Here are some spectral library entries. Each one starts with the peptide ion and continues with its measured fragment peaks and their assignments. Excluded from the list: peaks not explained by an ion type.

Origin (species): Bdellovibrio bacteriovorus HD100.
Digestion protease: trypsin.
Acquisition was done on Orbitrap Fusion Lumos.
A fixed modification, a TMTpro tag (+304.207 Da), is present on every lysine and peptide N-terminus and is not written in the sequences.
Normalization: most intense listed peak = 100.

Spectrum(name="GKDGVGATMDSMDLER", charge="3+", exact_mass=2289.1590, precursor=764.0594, mz_values=np.array([304.162,305.215,334.107,362.237,397.773,400.219,417.246,455.286,483.797,515.247,532.272,533.332,561.842,597.361,638.877,647.885,663.313,750.345,758.058,770.919,805.426,814.435,865.371,937.468,964.977,996.412,1097.459,1168.496,1225.520,1324.591,1381.608,1496.637]), intensity_values=np.array([6,7,3,3,4,3,77,52,13,4,8,25,16,18,5,15,5,100,14,34,5,9,12,38,4,12,16,9,39,6,76,11]), label=["y2","tag ion","int MDS","b1","b2++","y3-NH3","y3","b3++","b4++","y4-NH3","y4","b5++","b6++","b7++","b8-H2O++","b8++","y5","y6","precursor-H2O+++","b10++","b11-H2O++","b11++","y7","b13++","y15++","y8","y9","y10","y11","y12","y13","y14"])
Estimated probability: 0.99

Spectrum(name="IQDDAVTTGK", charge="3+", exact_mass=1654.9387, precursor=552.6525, mz_values=np.array([305.214,418.298,451.320,508.341,546.355,609.388,661.385,710.437,776.409,819.453,847.446,946.512]), intensity_values=np.array([23,60,78,98,23,42,14,46,100,15,95,14]), label=["tag ion","b1","y1","y2","b2","y3","b3","y4","b4","a5","b5","b6"])
Estimated probability: 0.99

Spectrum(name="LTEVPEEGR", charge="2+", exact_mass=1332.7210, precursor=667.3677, mz_values=np.array([175.119,215.114,232.140,305.214,344.157,356.145,361.183,390.303,413.167,418.298,490.222,519.346,570.251,587.277,620.392,648.388,658.362,669.322,686.346,719.462,747.456,815.387,916.437,973.556]), intensity_values=np.array([36,7,74,20,6,23,68,23,6,51,4,20,48,73,11,98,11,7,86,18,100,20,58,19]), label=["y1","y2-NH3","y2","tag ion","y3-NH3","int PEE","y3","a1","int PEEG","b1","y4","b2","y5-NH3","y5","a3","b3","precursor-H2O++","y6-NH3","y6","a4","b4","y7","y8","b6"])
Estimated probability: 0.99